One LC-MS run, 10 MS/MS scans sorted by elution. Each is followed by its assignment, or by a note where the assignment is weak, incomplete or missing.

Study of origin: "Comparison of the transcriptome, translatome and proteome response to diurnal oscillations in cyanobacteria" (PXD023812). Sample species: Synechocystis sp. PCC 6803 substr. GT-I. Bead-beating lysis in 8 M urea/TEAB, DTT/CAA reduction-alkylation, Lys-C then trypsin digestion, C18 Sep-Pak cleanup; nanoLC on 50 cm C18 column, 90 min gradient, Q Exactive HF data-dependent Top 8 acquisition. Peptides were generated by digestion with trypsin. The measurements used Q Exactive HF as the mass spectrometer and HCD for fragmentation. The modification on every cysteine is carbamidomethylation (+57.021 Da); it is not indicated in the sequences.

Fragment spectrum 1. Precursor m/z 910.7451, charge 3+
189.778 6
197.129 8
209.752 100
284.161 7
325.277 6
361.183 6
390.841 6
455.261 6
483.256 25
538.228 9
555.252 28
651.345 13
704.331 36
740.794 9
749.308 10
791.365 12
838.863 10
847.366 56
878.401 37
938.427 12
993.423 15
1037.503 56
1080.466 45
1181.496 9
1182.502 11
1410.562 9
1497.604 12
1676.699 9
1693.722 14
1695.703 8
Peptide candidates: {"SGGANPAPGSAAVPVSN[Deamidated]NTSN[Deamidated]SSPSSSGNR": "55%", "SGGANPAPGSAAVPVSNN[Deamidated]TSN[Deamidated]SSPSSSGNR": "35%"}
The site of the modification is ambiguous.
Fragment matches (best match):
m/z 704.331: y7
m/z 791.365: y8
m/z 878.401: y9
m/z 993.423: y10
m/z 1080.466: y11
m/z 1181.496: y12
m/z 1410.562: y14
m/z 1497.604: y15
m/z 749.308: y15^2
m/z 1693.722: y17
m/z 847.366: y17^2
m/z 555.252: b7
m/z 938.427: b12
m/z 1037.503: b13
m/z 740.794: y15-NH3^2
m/z 1676.699: y17-NH3
m/z 838.863: y17-NH3^2
m/z 538.228: b7-NH3
m/z 197.129: internal VP
m/z 284.161: internal PVS
m/z 483.256: internal PGSAAV
m/z 1182.502: y12 13C

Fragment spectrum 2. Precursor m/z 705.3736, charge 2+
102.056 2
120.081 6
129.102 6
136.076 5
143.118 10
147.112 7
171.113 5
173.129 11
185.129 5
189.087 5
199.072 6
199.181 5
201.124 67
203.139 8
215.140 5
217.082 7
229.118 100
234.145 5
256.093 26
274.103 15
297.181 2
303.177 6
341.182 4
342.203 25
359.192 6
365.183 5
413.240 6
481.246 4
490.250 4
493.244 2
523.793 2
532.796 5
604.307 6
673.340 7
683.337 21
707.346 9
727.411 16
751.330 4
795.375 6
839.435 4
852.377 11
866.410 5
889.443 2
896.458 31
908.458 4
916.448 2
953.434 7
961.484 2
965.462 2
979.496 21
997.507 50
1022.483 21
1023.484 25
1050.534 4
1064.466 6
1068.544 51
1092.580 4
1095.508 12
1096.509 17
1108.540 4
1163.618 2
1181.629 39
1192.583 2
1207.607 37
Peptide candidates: {"VELATGRPGTN[Ammonia-loss]AGLA": "70%", "none of these": "30%"}
Fragment matches:
m/z 203.139: y2
m/z 683.337: y8
m/z 839.435: y9
m/z 896.458: y10
m/z 997.507: y11
m/z 1068.544: y12
m/z 1181.629: y13
m/z 229.118: b2
m/z 342.203: b3
m/z 413.240: b4
m/z 727.411: b7
m/z 1207.607: b13
m/z 604.307: b13^2
m/z 185.129: y2-H2O
m/z 979.496: y11-H2O
m/z 490.250: y11-H2O^2
m/z 1050.534: y12-H2O
m/z 1163.618: y13-H2O
m/z 201.124: a2
m/z 143.118: internal GL-CO
m/z 171.113: internal GL
m/z 199.072: internal TN[Ammonia-loss]
m/z 256.093: internal GTN[Ammonia-loss]
m/z 102.056: imm E

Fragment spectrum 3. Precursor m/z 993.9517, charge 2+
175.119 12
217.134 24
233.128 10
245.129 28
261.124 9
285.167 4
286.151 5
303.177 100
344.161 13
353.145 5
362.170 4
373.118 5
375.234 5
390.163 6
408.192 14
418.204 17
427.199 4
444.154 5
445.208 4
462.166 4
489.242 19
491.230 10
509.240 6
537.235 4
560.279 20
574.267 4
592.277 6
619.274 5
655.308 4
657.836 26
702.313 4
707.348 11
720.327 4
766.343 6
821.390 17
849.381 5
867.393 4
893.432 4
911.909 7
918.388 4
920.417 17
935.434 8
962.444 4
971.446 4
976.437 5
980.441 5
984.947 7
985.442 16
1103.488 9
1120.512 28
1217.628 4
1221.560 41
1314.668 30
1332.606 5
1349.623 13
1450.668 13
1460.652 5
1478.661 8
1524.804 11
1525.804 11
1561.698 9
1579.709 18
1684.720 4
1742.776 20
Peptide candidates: {"FPYTT[Formyl]QTQGNNFAADQR": "85%", "none of these": "15%"}
Fragment matches:
m/z 175.119: y1
m/z 303.177: y2
m/z 418.204: y3
m/z 489.242: y4
m/z 560.279: y5
m/z 707.348: y6
m/z 821.390: y7
m/z 935.434: y8
m/z 1120.512: y10
m/z 1221.560: y11
m/z 1349.623: y12
m/z 1478.661: y13
m/z 1579.709: y14
m/z 1742.776: y15
m/z 920.417: y16^2
m/z 245.129: b2
m/z 408.192: b3
m/z 509.240: b4
m/z 766.343: b6
m/z 867.393: b7
m/z 1684.720: b15
m/z 285.167: y2-H2O
m/z 286.151: y2-NH3
m/z 1103.488: y10-NH3
m/z 1460.652: y13-H2O
m/z 1561.698: y14-H2O
m/z 911.909: y16-NH3^2
m/z 491.230: b4-H2O
m/z 849.381: b7-H2O
m/z 217.134: a2
m/z 984.947: precursor-H2O^2
m/z 985.442: precursor-NH3^2
m/z 233.128: internal PY-CO
m/z 261.124: internal PY
m/z 344.161: internal PYT-H2O
m/z 362.170: internal PYT
m/z 619.274: internal PYTT[Formyl]Q

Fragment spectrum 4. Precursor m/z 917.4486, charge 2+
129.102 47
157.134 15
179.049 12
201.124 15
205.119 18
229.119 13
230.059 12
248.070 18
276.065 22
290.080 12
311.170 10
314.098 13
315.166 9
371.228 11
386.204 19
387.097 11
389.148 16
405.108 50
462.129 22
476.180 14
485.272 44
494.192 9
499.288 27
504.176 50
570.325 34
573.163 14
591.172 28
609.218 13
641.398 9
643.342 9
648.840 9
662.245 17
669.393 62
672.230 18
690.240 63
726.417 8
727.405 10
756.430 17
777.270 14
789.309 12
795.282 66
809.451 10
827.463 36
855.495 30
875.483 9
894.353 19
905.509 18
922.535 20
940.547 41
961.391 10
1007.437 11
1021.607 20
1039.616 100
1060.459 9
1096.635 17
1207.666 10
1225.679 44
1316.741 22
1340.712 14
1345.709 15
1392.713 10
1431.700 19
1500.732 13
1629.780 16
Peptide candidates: {"AIKGEAVGTLVGEN[Deamidated]CEVS": "99%"}
Fragment matches:
m/z 205.119: y2
m/z 494.192: y4
m/z 609.218: y5
m/z 795.282: y7
m/z 894.353: y8
m/z 1007.437: y9
m/z 499.288: b5
m/z 570.325: b6
m/z 669.393: b7
m/z 726.417: b8
m/z 827.463: b9
m/z 940.547: b10
m/z 1039.616: b11
m/z 1096.635: b12
m/z 1225.679: b13
m/z 1340.712: b14
m/z 1500.732: b15
m/z 1629.780: b16
m/z 476.180: y4-H2O
m/z 777.270: y7-H2O
m/z 809.451: b9-H2O
m/z 922.535: b10-H2O
m/z 1021.607: b11-H2O
m/z 1207.666: b13-H2O
m/z 157.134: a2
m/z 641.398: a7
m/z 201.124: internal EV-CO
m/z 229.119: internal EV
m/z 248.070: internal N[Deamidated]C-CO
m/z 276.065: internal N[Deamidated]C
m/z 290.080: internal CE
m/z 315.166: internal KGE
m/z 371.228: internal VGTL
m/z 386.204: internal KGEA
m/z 387.097: internal EN[Deamidated]C-H2O
m/z 389.148: internal CEV
m/z 405.108: internal EN[Deamidated]C
m/z 462.129: internal GEN[Deamidated]C
m/z 504.176: internal N[Deamidated]CEV

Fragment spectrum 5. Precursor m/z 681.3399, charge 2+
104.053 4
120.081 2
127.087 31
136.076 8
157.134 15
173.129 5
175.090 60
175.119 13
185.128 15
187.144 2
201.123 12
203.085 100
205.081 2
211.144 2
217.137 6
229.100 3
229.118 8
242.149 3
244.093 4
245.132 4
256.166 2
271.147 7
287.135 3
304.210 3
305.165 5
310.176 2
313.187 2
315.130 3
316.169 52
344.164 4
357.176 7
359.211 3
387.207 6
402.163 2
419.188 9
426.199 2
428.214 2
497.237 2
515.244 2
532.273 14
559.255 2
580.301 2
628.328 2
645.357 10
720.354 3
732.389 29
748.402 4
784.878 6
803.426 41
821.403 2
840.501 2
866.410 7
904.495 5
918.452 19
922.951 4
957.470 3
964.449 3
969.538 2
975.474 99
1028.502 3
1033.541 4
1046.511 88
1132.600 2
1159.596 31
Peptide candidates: {"AMLAGDASILDER": "99%"}
Fragment matches:
m/z 175.119: y1
m/z 419.188: y3
m/z 532.273: y4
m/z 645.357: y5
m/z 732.389: y6
m/z 803.426: y7
m/z 918.452: y8
m/z 975.474: y9
m/z 1046.511: y10
m/z 1159.596: y11
m/z 580.301: y11^2
m/z 203.085: b2
m/z 316.169: b3
m/z 387.207: b4
m/z 559.255: b6
m/z 287.135: y2-NH3
m/z 402.163: y3-NH3
m/z 515.244: y4-NH3
m/z 628.328: y5-NH3
m/z 957.470: y9-H2O
m/z 1028.502: y10-H2O
m/z 175.090: a2
m/z 359.211: a4
m/z 157.134: internal LA-CO
m/z 173.129: internal SI-CO
m/z 185.128: internal LA
m/z 201.123: internal SI
m/z 217.137: internal ML-CO
m/z 229.118: internal LD
m/z 242.149: internal LAG
m/z 244.093: internal AGD
m/z 245.132: internal ML
m/z 315.130: internal AGDA
m/z 357.176: internal LAGD
m/z 104.053: imm M

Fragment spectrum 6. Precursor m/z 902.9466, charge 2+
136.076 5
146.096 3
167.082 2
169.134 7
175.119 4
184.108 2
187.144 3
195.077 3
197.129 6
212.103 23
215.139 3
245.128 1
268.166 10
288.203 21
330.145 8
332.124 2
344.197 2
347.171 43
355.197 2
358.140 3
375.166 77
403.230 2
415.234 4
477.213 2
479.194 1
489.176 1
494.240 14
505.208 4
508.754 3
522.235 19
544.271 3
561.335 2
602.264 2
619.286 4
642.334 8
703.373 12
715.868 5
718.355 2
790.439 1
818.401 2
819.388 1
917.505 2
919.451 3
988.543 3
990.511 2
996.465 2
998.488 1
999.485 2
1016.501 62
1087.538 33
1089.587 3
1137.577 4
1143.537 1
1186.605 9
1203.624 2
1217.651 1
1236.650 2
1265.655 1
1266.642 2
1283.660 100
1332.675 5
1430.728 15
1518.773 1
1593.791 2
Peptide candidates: {"[Delta:H(2)C(2)]-QGYFPVAPTDTAQDIR": "85%", "none of these": "15%"}
Fragment matches:
m/z 175.119: y1
m/z 288.203: y2
m/z 403.230: y3
m/z 703.373: y6
m/z 818.401: y7
m/z 919.451: y8
m/z 1016.501: y9
m/z 508.754: y9^2
m/z 1087.538: y10
m/z 544.271: y10^2
m/z 1186.605: y11
m/z 1283.660: y12
m/z 642.334: y12^2
m/z 1430.728: y13
m/z 715.868: y13^2
m/z 1593.791: y14
m/z 212.103: b2
m/z 375.166: b3
m/z 522.235: b4
m/z 619.286: b5
m/z 718.355: b6
m/z 998.488: y9-H2O
m/z 1265.655: y12-H2O
m/z 1266.642: y12-NH3
m/z 195.077: b2-NH3
m/z 358.140: b3-NH3
m/z 505.208: b4-NH3
m/z 602.264: b5-NH3
m/z 184.108: a2
m/z 347.171: a3
m/z 494.240: a4
m/z 169.134: internal PV-CO
m/z 197.129: internal PV
m/z 245.128: internal FP
m/z 268.166: internal PVA
m/z 344.197: internal FPV
m/z 415.234: internal FPVA
m/z 136.076: imm Y
m/z 999.485: y9-H2O 13C

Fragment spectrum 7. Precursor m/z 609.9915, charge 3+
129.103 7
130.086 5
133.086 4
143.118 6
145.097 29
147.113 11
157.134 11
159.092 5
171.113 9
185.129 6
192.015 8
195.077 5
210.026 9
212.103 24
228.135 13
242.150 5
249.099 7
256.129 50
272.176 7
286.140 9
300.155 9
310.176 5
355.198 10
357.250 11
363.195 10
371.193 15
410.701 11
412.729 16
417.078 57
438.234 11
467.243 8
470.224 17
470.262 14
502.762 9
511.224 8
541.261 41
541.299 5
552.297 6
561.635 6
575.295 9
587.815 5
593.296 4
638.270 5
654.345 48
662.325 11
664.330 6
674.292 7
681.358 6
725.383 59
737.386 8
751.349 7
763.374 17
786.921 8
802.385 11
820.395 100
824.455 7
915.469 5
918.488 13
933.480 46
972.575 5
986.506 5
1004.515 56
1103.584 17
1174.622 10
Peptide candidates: {"[Delta:H(2)C(2)]-TQVDALAVAIGTSHGAYK": "90%"}
Fragment matches:
m/z 147.113: y1
m/z 310.176: y2
m/z 438.234: y4
m/z 575.295: y5
m/z 662.325: y6
m/z 763.374: y7
m/z 820.395: y8
m/z 410.701: y8^2
m/z 933.480: y9
m/z 467.243: y9^2
m/z 1004.515: y10
m/z 502.762: y10^2
m/z 1103.584: y11
m/z 552.297: y11^2
m/z 1174.622: y12
m/z 587.815: y12^2
m/z 737.386: y15^2
m/z 786.921: y16^2
m/z 256.129: b2
m/z 355.198: b3
m/z 470.224: b4
m/z 541.261: b5
m/z 654.345: b6
m/z 725.383: b7
m/z 824.455: b8
m/z 129.103: y1-H2O
m/z 130.086: y1-NH3
m/z 802.385: y8-H2O
m/z 915.469: y9-H2O
m/z 986.506: y10-H2O
m/z 228.135: a2
m/z 143.118: internal AV-CO
m/z 157.134: internal AL-CO
m/z 171.113: internal AV
m/z 185.129: internal AL
m/z 242.150: internal AVA
m/z 286.140: internal VDA
m/z 300.155: internal DAL
m/z 371.193: internal DALA

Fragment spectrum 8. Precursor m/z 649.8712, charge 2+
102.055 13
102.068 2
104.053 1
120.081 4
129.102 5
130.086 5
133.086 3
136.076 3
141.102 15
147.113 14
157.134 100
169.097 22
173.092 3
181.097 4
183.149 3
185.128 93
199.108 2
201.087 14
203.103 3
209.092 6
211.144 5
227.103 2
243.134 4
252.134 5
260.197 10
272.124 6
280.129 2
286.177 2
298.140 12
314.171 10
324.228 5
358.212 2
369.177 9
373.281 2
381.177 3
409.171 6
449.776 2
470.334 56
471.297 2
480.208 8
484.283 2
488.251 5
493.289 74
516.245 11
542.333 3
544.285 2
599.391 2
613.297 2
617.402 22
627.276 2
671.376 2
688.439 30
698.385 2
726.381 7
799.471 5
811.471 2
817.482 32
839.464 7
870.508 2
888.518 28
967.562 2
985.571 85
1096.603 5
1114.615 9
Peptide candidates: {"ALEPAEAFPLLK": "99%"}
Fragment matches:
m/z 147.113: y1
m/z 260.197: y2
m/z 373.281: y3
m/z 470.334: y4
m/z 617.402: y5
m/z 688.439: y6
m/z 817.482: y7
m/z 888.518: y8
m/z 985.571: y9
m/z 493.289: y9^2
m/z 1114.615: y10
m/z 185.128: b2
m/z 314.171: b3
m/z 129.102: y1-H2O
m/z 130.086: y1-NH3
m/z 799.471: y7-H2O
m/z 870.508: y8-H2O
m/z 967.562: y9-H2O
m/z 484.283: y9-H2O^2
m/z 1096.603: y10-H2O
m/z 157.134: a2
m/z 286.177: a3
m/z 141.102: internal PA-CO
m/z 169.097: internal PA
m/z 173.092: internal AE-CO
m/z 183.149: internal PL-CO
m/z 199.108: internal EP-CO
m/z 201.087: internal AE
m/z 209.092: internal EP-H2O
m/z 211.144: internal PL
m/z 227.103: internal EP
m/z 243.134: internal LE
m/z 272.124: internal AEA
m/z 280.129: internal EPA-H2O
m/z 298.140: internal EPA
m/z 324.228: internal PLL
m/z 358.212: internal FPL
m/z 369.177: internal PAEA
m/z 471.297: internal FPLL
m/z 516.245: internal PAEAF
m/z 613.297: internal PAEAFP
m/z 102.055: imm E
m/z 120.081: imm F

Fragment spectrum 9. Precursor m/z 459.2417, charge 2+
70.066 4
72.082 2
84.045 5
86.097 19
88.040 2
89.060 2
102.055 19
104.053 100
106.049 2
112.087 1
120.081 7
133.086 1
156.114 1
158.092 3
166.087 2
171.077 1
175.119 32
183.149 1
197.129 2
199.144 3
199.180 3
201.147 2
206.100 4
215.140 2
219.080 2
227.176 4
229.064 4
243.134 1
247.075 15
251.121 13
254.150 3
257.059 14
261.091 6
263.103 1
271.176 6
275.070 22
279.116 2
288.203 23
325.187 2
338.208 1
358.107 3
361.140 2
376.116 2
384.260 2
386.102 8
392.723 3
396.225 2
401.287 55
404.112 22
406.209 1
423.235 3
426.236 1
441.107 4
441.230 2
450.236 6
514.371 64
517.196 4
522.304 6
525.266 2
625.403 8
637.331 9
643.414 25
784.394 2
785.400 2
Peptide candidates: {"[Formyl]-DMEIILR": "85%", "none of these": "15%"}
Fragment matches:
m/z 175.119: y1
m/z 288.203: y2
m/z 401.287: y3
m/z 514.371: y4
m/z 643.414: y5
m/z 275.070: b2
m/z 404.112: b3
m/z 517.196: b4
m/z 158.092: y1-NH3
m/z 271.176: y2-NH3
m/z 384.260: y3-NH3
m/z 625.403: y5-H2O
m/z 257.059: b2-H2O
m/z 386.102: b3-H2O
m/z 247.075: a2
m/z 376.116: a3
m/z 450.236: precursor-H2O^2
m/z 199.180: internal II-CO
m/z 215.140: internal EI-CO
m/z 227.176: internal II
m/z 243.134: internal EI
m/z 261.091: internal ME
m/z 84.045: imm E-H2O
m/z 86.097: imm L/I
m/z 88.040: imm D
m/z 102.055: imm E
m/z 104.053: imm M
m/z 112.087: imm R-NH3

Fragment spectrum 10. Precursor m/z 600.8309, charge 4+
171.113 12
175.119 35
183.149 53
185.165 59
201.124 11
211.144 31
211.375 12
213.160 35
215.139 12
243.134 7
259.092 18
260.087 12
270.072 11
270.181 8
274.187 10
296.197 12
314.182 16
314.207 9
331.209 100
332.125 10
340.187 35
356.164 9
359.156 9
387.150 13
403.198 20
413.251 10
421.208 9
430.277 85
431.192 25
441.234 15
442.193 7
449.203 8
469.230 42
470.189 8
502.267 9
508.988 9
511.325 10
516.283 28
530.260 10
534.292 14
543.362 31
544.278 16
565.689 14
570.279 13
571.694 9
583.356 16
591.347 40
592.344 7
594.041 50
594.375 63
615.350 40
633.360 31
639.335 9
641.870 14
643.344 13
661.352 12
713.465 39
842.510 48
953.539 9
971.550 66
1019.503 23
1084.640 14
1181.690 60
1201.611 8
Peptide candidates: {"LVTYGVVS[Formyl]GDVTPIEEIGLVGVR": "80%", "none of these": "20%"}
Fragment matches:
m/z 175.119: y1
m/z 274.187: y2
m/z 331.209: y3
m/z 430.277: y4
m/z 543.362: y5
m/z 713.465: y7
m/z 842.510: y8
m/z 971.550: y9
m/z 1084.640: y10
m/z 1181.690: y11
m/z 591.347: y11^2
m/z 641.870: y12^2
m/z 213.160: b2
m/z 314.207: b3
m/z 534.292: b5
m/z 633.360: b6
m/z 1019.503: b10
m/z 314.182: y3-NH3
m/z 413.251: y4-NH3
m/z 583.356: y6-NH3
m/z 953.539: y9-H2O
m/z 296.197: b3-H2O
m/z 516.283: b5-H2O
m/z 615.350: b6-H2O
m/z 1201.611: b12-H2O
m/z 185.165: a2
m/z 171.113: internal IG
m/z 183.149: internal PI-CO
m/z 201.124: internal VT
m/z 211.144: internal PI
m/z 215.139: internal IE-CO
m/z 243.134: internal IE
m/z 259.092: internal EE
m/z 270.181: internal GLV
m/z 340.187: internal PIE
m/z 387.150: internal VS[Formyl]GD
m/z 421.208: internal VTYG
m/z 441.234: internal TPIE
m/z 469.230: internal PIEE
m/z 639.335: internal PIEEIG